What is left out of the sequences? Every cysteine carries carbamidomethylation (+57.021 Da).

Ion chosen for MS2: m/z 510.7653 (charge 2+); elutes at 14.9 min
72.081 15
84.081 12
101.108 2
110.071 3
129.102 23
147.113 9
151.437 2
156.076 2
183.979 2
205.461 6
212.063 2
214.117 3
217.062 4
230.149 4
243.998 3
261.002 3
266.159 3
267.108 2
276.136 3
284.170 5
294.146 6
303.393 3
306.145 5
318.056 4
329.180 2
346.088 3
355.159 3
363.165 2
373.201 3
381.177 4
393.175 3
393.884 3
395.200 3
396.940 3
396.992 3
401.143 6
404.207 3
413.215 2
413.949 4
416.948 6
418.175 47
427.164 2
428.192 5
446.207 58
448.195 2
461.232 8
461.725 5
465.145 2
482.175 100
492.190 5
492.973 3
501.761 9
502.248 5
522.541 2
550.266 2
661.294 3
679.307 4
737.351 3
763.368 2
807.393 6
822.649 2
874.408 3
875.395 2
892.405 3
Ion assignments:
m/z 129.102: y(1)-H2O
m/z 72.081: imm. V
m/z 84.081: imm. K-NH3
m/z 147.113: y(1)
m/z 501.761: p-H2O 2+
m/z 461.232: y(7) 2+
m/z 807.393: y(6)
m/z 502.248: p-NH3 2+
m/z 284.170: y(2)
m/z 679.307: y(5)
m/z 214.117: b(2)
m/z 737.351: b(6)
m/z 395.200: y(3)-H2O
m/z 266.159: y(2)-H2O
m/z 874.408: b(7)
m/z 404.207: y(6) 2+
m/z 661.294: y(5)-H2O
m/z 110.071: imm. H
m/z 550.266: y(4)
m/z 413.215: y(3)
m/z 101.108: imm. K
Best match: VNKEHEHK (almost certain, 99%)
Mods: none
Molecular formula: C43H69N15O14
Theoretical neutral mass: 1019.5148 Da
Share of listed intensity explained: 27%
Bond coverage: 7 of 7
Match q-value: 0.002
Species: Homo sapiens
Observed mass: 1019.516 Da

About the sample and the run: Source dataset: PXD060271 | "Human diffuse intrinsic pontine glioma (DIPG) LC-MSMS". Taxonomy: Homo sapiens. The proteins underwent trypsin digestion. Instrument: Q Exactive HF; fragmentation: HCD.